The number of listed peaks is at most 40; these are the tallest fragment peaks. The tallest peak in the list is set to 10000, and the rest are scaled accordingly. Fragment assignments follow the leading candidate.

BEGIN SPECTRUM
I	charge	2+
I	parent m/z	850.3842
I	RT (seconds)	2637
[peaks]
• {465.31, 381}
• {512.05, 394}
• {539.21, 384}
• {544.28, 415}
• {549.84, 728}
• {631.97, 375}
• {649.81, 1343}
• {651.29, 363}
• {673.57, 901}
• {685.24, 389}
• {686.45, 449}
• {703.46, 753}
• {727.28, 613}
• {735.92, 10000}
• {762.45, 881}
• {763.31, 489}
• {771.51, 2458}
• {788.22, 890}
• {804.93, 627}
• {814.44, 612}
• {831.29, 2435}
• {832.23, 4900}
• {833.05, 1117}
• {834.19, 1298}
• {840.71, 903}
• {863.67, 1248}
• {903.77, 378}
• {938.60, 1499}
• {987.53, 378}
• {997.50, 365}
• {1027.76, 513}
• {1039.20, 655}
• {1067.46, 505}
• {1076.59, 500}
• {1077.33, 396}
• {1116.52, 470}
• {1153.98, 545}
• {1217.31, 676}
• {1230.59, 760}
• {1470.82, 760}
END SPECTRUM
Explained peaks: {"y4": 465.31, "y12++": 735.92, "b7": 762.45, "b7 isotope": 763.31, "y13++": 771.51, "b8-H2O": 831.29, "y8": 938.60, "y9": 1067.46, "y10": 1230.59, "y12": 1470.82}
Best candidate: ASAPE[+14.0157]YESWAEFGNK (probable)
Monoisotopic mass: 1698.7526 Da
Explained intensity: 46%
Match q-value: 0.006
Residues whose order the peaks leave open: A1-S2, P4-E5, S8-E11, F12-K15

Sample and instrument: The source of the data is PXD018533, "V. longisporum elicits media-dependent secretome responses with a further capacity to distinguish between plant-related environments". The sample derives from Verticillium longisporum. The sample: strain: Vl43; material: culture supernatant (exoproteome); medium: simulated xylem medium; time: 4 days in test medium after 4 days pre-culture. The sample was digested using trypsin. Instrument used: LTQ Orbitrap Velos. Fragmentation used: CID. Fragment tolerance: 0.5 m/z.